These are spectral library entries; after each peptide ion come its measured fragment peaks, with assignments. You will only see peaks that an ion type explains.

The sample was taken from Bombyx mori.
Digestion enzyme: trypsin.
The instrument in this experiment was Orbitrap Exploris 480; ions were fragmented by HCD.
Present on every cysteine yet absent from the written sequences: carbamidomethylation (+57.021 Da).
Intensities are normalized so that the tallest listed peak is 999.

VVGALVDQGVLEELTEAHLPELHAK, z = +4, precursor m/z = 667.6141
199.145 329 b2
218.150 218 y2
228.135 285 internal VGA
242.150 406 internal GAL
256.166 174 b3
301.114 148 internal DQG
327.206 168 b4
328.188 410 internal LVD
341.219 312 internal VGAL
355.210 220 y3
400.184 136 internal VDQG
440.290 294 b5
468.299 133 y4
539.357 150 b6
623.334 298 y11^2
679.880 208 y12^2
694.388 999 y6
744.401 234 y13^2
807.481 308 y7
808.919 232 y14^2
809.417 288 y14^2 iso1
839.464 380 b9
865.462 424 y15^2
944.530 343 y8
1015.576 211 y9
1144.615 144 y10
1245.646 182 y11
Confidence: 99%

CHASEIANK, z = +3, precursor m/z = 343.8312
110.071 371 Imm-H
129.102 999 y1-H2O
130.086 475 y1-NH3
147.113 530 y1
244.129 68 y2-NH3
261.156 190 y2
298.095 353 b2
315.167 69 y3-NH3
332.193 416 y3
369.135 229 b3
438.157 106 b4-H2O
445.282 74 y4
456.170 133 b4
567.199 80 b5-H2O
574.312 46 y5
585.209 134 b5
Confidence: 99%

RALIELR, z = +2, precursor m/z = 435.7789
102.055 152 Imm-E
112.087 172 Imm-R-NH3
157.110 119 y1-H2O
157.134 999 internal AL-CO
158.092 219 y1-NH3
175.119 695 y1
185.129 292 internal AL
211.119 75 b2-NH3
215.139 48 internal IE-CO
243.134 60 internal IE
271.177 131 y2-NH3
288.203 924 y2
324.205 37 b3-NH3
341.228 83 b3
417.245 53 y3
426.320 81 a4
427.267 388 parent-NH3^2
454.315 157 b4
530.330 68 y4
555.362 263 a5
566.330 154 b5-NH3
583.357 832 b5
643.416 128 y5
668.447 91 a6
696.440 115 b6
714.451 276 y6
Confidence: 95%

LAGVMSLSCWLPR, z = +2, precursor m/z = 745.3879
157.098 42 internal GV
157.134 307 a2
159.092 156 Imm-W
175.119 158 y1
185.129 427 b2
201.069 29 internal MS-H2O
201.125 60 internal SL
219.081 46 internal MS
228.135 151 internal AGV
242.150 756 b3
255.145 104 y2-NH3
272.172 463 y2
288.138 37 internal GVM
313.224 478 a4
341.218 107 b4
359.177 41 internal AGVM
368.232 34 y3-NH3
385.258 104 y3
434.151 46 internal SCW
731.368 149 y5
818.400 508 y6
931.483 293 y7
1018.515 791 y8
1149.557 999 y9
1248.621 62 y10
1305.648 275 y11
1376.689 47 y12
1377.701 60 y12 iso1
Confidence: 99%